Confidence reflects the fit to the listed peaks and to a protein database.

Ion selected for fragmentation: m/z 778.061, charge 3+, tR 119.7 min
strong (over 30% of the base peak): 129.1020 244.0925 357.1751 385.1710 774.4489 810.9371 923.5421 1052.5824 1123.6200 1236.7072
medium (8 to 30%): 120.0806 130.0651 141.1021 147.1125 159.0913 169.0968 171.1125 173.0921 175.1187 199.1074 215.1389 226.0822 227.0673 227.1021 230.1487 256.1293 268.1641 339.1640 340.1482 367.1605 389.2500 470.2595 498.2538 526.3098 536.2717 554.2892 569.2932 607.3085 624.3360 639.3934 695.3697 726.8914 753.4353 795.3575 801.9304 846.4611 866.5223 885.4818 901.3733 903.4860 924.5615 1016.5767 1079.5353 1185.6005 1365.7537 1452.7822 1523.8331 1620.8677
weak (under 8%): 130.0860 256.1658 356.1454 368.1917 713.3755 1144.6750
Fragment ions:
- 120.0806: imm F
- 129.1020: y1-H2O
- 130.0860: y1-NH3
- 147.1125: y1
- 159.0913: imm W
- 171.1125: a2
- 199.1074: b2
- 774.4489: y7
- 885.4818: y8-H2O
- 901.3733: b8
- 903.4860: y8
- 1016.5767: y9
- 1144.6750: y10
Peptide candidates:
* TPEEESIDWTKIEPGVNFLK 90%
PTMs: none | Elemental formula: C106H162N24O35 | Monoisotopic mass: 2331.1634 Da | Cleavages seen: 7 of 19 | From protein: Vesicular integral-membrane protein VIP36 (Lman2, Q9DBH5) | Observed mass: 2331.161 Da | Order not shown by the fragments: T1-P2, E3-D8, W9-T10, P14-L19
Likely interfering peptide: QDLLTAAPASEIAEGLNLHTIR/3 at m/z 778.42, with y1 175.1187, b2 244.0925, b3 357.1751, y3 389.2500, b4 470.2595, y4 526.3098, y5 639.3934, y6 753.4353, y7 866.5223, y8 923.5421, y9 1052.5824, y10 1123.6200, y11 1236.7072, y12 1365.7537, y13 1452.7822, y15 1620.8677

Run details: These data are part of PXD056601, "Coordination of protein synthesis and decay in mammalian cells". The sample was obtained from Mus musculus. Proteolysis was carried out with trypsin. Which instrument and fragmentation? Orbitrap Exploris 480 and HCD.